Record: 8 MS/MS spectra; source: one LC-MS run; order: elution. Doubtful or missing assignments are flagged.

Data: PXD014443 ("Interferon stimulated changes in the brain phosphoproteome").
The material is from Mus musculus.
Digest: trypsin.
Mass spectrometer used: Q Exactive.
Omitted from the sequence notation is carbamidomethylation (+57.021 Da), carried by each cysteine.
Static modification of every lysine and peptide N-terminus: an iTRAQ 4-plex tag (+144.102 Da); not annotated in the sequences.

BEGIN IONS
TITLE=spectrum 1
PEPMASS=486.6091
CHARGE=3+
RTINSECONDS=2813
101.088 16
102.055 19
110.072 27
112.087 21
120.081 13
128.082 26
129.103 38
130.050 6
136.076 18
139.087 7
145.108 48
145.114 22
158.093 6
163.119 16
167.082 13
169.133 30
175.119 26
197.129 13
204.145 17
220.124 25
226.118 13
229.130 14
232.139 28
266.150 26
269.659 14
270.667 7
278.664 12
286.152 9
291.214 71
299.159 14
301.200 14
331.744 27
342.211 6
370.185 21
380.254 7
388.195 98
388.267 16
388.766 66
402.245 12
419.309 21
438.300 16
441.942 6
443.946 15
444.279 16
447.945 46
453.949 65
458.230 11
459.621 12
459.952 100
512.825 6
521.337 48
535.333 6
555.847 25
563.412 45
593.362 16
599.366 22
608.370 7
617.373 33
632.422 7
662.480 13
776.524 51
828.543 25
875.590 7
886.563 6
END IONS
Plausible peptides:
1. SSS(ph)PVNVKK 85%
2. SS(ph)SPVNVKK 10%
Modifications: phosphorylation on S3 | Bonds covered: 6 of 8 | Source protein: Heterogeneous nuclear ribonucleoprotein U (Hnrnpu, Q8VEK3) | Protein positions: 2-10 | Stretches of unproven order: S2-P4
Labelled peaks under the best match: 388.195 b3-98 | 291.214 y1 | 388.766 y4^2 | 453.949 p-98^3 | 776.524 y4 | 145.108 tag ion | 521.337 y7-98^2 | 563.412 y2 | 232.139 b1 | 331.744 y3^2 | 204.145 a1 | 438.300 y5^2 | 662.480 y3 | 875.590 y5 | 380.254 y4-17^2

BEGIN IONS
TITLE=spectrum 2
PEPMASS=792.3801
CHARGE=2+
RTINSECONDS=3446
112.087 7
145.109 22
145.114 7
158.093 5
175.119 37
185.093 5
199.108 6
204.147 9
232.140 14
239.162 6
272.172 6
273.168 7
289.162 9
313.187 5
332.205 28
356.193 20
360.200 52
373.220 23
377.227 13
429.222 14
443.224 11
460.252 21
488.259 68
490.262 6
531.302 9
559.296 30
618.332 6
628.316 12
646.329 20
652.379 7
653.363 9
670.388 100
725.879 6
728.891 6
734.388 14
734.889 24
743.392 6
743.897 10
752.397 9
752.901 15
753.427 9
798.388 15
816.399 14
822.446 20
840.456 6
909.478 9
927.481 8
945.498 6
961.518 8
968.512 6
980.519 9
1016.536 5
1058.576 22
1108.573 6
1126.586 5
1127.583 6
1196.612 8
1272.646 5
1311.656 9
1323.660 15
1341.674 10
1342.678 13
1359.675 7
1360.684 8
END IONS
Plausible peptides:
1. SGAQASST(ph)PLSPTR 95%
Modifications: phosphorylation on T8 | Bonds covered: 10 of 13 | Source protein: Prelamin-A/C (Lmna, P48678) | Protein positions: 12-25 | Stretches of unproven order: S7-T8, P9-L10, P12-T13
Labelled peaks: 670.388 y6 | 488.259 b4 | 360.200 b3 | 175.119 y1 | 559.296 b5 | 332.205 a3 | 373.220 y3 | 145.109 tag ion | 460.252 y4 | 646.329 b6 | 356.193 y3-17 | 232.140 b1 | 816.399 b8-98 | 628.316 b6-18 | 443.224 y4-17 | 743.897 p-98^2 M+1 | 531.302 a5 | 204.147 a1 | 753.427 y7-98 | 289.162 b2 | 653.363 y6-17 | 1311.656 b13-98 | 927.481 y9-98 | 112.087 imm(R-17) | 652.379 y6-18 | 743.392 p-98^2 | 618.332 a6 | 840.456 y8-98 | 1127.583 y11-98 M+1 | 199.108 int PT | 185.093 int SP | 1126.586 y11-98 | 158.093 y1-17

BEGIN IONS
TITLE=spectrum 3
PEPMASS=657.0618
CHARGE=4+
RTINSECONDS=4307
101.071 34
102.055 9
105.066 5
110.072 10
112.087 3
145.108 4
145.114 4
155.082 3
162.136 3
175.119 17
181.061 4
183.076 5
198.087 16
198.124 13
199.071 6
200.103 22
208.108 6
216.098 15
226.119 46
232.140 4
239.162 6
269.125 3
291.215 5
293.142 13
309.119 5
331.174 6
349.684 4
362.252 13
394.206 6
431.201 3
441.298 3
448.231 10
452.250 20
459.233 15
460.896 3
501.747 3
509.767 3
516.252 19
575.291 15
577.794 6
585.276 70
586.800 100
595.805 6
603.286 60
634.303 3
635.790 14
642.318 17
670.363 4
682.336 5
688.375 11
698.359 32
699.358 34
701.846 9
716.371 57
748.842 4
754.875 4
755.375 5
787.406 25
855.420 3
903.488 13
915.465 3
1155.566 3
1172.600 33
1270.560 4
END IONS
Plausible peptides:
1. GEQGSLAQSQPQPGDKNS(ph)WSR 98%
Modifications: phosphorylation on S18 | Bonds covered: 10 of 20 | Source protein: Insulin receptor substrate 2 (Irs2, P81122) | Protein positions: 1249-1269 | Stretches of unproven order: G1-E2, S9-Q12, P13-S18, W19-S20
Labelled peaks: 586.800 y9-98^2 | 585.276 b5-18 | 603.286 b5 | 716.371 b6 | 226.119 int QP | 699.358 y11-98^2 | 101.071 imm(Q) | 1172.600 y9-98 | 698.359 b6-18 | 787.406 b7 | 200.103 int AQ | 452.250 y6-98^2 | 516.252 b4 | 175.119 y1 | 198.087 int QS-18 | 216.098 int QS | 575.291 a5 | 459.233 b3 | 635.790 y9^2 | 198.124 int QP-28 | 903.488 y6-98 | 688.375 a6 | 448.231 y3 | 102.055 imm(E) | 331.174 b2 | 145.108 tag ion | 1270.560 y9 | 915.465 b8 | 431.201 y3-17 | 509.767 y7-98^2 | 112.087 imm(R-17) | 155.082 int PG

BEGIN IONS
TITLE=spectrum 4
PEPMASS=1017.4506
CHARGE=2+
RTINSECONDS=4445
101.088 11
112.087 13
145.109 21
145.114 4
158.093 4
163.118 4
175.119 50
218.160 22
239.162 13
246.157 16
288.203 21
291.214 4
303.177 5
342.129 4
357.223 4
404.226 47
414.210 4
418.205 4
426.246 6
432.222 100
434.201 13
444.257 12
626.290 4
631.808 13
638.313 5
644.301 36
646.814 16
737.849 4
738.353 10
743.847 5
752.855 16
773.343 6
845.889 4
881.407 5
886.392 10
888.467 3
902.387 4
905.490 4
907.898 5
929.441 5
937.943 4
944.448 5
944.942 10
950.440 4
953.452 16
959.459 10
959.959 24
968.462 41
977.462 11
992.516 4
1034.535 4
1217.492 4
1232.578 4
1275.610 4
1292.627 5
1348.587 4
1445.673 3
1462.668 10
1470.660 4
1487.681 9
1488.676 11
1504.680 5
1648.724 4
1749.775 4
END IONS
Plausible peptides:
1. TGEPDEEEGTFRSS(ph)IR 85%
2. TGEPDEEEGTFRS(ph)SIR 10%
Modifications: phosphorylation on S14 | Bonds covered: 8 of 15 | Source protein: Phospholemman (Fxyd1, Q9Z239) | Protein positions: 70-85 | Stretches of unproven order: P4-D5, E8-S14
Labelled peaks under the best match: 432.222 b3 | 175.119 y1 | 404.226 a3 | 968.462 p-98^2 | 644.301 b5 | 218.160 a1 | 145.109 tag ion | 288.203 y2 | 246.157 b1 | 752.855 y13-98^2 | 646.814 y11-98^2 | 112.087 imm(R-17) | 444.257 y4-98 | 773.343 b6 | 1292.627 y11-98 | 303.177 b2 | 881.407 b15-98^2 | 626.290 b5-18 | 158.093 y1-17 | 414.210 b3-18 | 905.490 y8-98 | 845.889 y15-98^2 | 357.223 y3-98 | 342.129 int EPD | 1648.724 b14-98 | 1034.535 y9-98 | 902.387 b7

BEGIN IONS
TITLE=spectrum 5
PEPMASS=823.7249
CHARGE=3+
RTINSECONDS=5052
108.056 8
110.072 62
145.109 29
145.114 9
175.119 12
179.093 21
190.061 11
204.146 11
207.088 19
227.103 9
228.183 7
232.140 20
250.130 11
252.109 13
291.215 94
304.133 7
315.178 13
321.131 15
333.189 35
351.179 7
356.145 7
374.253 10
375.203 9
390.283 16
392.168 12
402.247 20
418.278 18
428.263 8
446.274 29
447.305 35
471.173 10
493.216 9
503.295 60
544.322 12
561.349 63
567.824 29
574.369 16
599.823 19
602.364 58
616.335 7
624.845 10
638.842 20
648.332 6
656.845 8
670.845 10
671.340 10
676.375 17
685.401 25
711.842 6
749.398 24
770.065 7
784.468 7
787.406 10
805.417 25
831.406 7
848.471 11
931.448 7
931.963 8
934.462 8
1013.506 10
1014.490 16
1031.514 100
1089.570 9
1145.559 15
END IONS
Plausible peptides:
1. STIGVM(ox)VTAS(ph)HNPEEDNGVK 85%
2. STIGVM(ox)VT(ph)ASHNPEEDNGVK 15%
Modifications: oxidation on M6 and phosphorylation on S10 | Bonds covered: 16 of 19 | Source protein: Phosphoacetylglucosamine mutase (Pgm3, Q9CYR6) | Protein positions: 55-74 | Stretches of unproven order: T8-H11
Labelled peaks under the best match: 1031.514 y8 | 291.215 y1 | 561.349 y4 | 110.072 imm(H) | 503.295 b4 | 602.364 b5 | 333.189 b2 | 447.305 y3 | 145.109 tag ion | 446.274 b3 | 685.401 b6-64 | 805.417 y6 | 749.398 b6 | 232.140 b1 | 418.278 a3 | 676.375 y5 | 1014.490 y8-17 | 574.369 a5 | 390.283 y2 | 1145.559 y9 | 315.178 b2-18 | 252.109 int HN | 544.322 y4-17 | 848.471 b7 | 204.146 a1 | 1013.506 y8-18 | 671.340 b12-98^2 M+1 | 471.173 int PEED | 670.845 b12-98^2 | 787.406 y6-18 | 1089.570 b10-98 | 227.103 int PE | 428.263 b3-18 | 934.462 y7 | 304.133 int GVM(ox) | 356.145 int PEE | 784.468 b7-64 | 711.842 y12-98^2

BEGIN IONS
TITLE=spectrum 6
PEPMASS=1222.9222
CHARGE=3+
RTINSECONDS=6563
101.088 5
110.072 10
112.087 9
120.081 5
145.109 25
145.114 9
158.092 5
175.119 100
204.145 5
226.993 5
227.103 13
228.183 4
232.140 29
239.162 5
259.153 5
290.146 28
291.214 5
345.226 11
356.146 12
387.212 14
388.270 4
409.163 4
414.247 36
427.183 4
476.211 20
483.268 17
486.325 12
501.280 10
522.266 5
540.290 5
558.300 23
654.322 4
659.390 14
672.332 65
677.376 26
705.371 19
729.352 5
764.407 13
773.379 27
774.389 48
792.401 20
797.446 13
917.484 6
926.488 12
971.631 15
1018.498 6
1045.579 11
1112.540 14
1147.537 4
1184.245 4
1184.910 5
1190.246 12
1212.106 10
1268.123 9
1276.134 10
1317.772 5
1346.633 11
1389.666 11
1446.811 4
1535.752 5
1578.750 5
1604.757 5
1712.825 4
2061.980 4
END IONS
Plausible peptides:
1. SLS(ph)SGFSPEEAQQQDEEFEKKTPVGEDR 80%
2. SLSS(ph)GFSPEEAQQQDEEFEKKTPVGEDR 10%
Source protein: 182 kDa tankyrase-1-binding protein (Tnks1bp1, P58871) | Protein positions: 974-1001
Labelled peaks under the best match: 175.119 y1 | 672.332 y6 | 414.247 b3-98 | 232.140 b1 | 290.146 y2 | 773.379 y7 | 145.109 tag ion | 558.300 b5-98 | 476.211 y4 | 792.401 b7-98 | 705.371 b6-98 | 659.390 y9^2 | 227.103 int PE | 797.446 y11^2 | 356.146 int PEE | 1190.246 p-98^3 | 926.488 y13^2 | 1346.633 b12-98 | 345.226 b2 | 1045.579 y8 | 501.280 b4-98 | 1276.134 y19^2 | 112.087 imm(R-17) | 917.484 y13-18^2 | 1018.498 b9-98 | 120.081 imm(F) | 204.145 a1 | 1317.772 y9 | 158.092 y1-17 | 1446.811 y10 | 427.183 int PEEA | 654.322 y6-18 | 1147.537 b10-98

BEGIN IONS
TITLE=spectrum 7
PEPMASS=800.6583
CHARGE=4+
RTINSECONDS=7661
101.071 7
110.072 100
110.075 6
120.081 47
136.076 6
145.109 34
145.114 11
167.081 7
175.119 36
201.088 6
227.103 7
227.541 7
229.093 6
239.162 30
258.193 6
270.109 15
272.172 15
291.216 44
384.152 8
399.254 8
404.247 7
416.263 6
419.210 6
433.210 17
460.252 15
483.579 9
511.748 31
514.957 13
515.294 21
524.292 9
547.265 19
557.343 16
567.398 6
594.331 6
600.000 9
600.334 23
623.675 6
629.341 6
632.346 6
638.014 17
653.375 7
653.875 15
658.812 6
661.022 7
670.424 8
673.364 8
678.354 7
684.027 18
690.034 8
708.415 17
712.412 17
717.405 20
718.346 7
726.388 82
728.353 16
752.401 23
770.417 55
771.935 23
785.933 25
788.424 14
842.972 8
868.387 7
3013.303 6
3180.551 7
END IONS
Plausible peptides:
1. LLGELHNLRDQHLNNSSFVPSTS(ph)LQR 50%
2. LLGELHNLRDQHLNNSSFVPS(ph)TSLQR 25%
3. LLGELHNLRDQHLNNSSFVPST(ph)SLQR 15%
Source protein: Pericentriolar material 1 protein (Pcm1, Q9R0L6) | Protein positions: 413-438
Labelled peaks under the best match: 110.072 imm(H) | 770.417 y7-98 | 120.081 imm(F) | 175.119 y1 | 145.109 tag ion | 785.933 b12^2 | 717.405 b11^2 | 638.014 b15^3 | 557.343 b4 | 524.292 b12^3 | 600.000 b14^3 | 670.424 b5 | 673.364 y6-98 | 653.375 b10^2 | 101.071 imm(Q) | 868.387 y7 | 404.247 b6^2 | 258.193 b1 | 416.263 y3

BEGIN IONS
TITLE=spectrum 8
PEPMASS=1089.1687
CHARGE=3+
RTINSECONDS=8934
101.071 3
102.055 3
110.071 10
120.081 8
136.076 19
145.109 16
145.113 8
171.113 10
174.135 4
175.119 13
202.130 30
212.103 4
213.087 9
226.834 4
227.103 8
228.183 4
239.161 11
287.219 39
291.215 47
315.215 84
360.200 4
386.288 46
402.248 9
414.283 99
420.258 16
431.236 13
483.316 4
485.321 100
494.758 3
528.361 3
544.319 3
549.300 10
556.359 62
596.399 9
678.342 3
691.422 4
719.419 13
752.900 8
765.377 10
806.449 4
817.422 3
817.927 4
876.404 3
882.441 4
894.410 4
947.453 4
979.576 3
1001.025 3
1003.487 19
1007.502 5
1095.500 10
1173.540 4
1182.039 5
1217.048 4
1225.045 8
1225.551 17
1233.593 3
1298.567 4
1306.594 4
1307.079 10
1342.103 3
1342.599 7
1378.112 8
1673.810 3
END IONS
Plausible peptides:
1. GLVAAYSGDS(ph)DNEEELVERLESEEEK 95%
Modifications: phosphorylation on S10 | Bonds covered: 17 of 25 | Source protein: RNA-binding protein 5 (Rbm5, Q91YE7) | Protein positions: 615-640 | Stretches of unproven order: G8-D11, N12-E14, L16-R19
Labelled peaks: 485.321 b4 | 414.283 b3 | 315.215 b2 | 556.359 b5 | 291.215 y1 | 386.288 a3 | 287.219 a2 | 202.130 b1 | 1003.487 y15^2 | 136.076 imm(Y) | 1225.551 y20-98^2 M+1 | 145.109 tag ion | 420.258 y2 | 719.419 b6 | 765.377 y5 | 171.113 int VA | 549.300 y3 | 402.248 y2-18 | 752.900 y11^2 | 1225.045 y20-98^2 | 1342.599 y22-98^2 M+1 | 1007.502 y7 | 806.449 b7 | 894.410 y6 | 691.422 a6 | 174.135 a1 | 1306.594 y21-98^2 | 817.927 y12^2 M+1 | 678.342 y4 | 876.404 y6-18 | 528.361 a5 | 1342.103 y22-98^2 | 102.055 imm(E) | 817.422 y12^2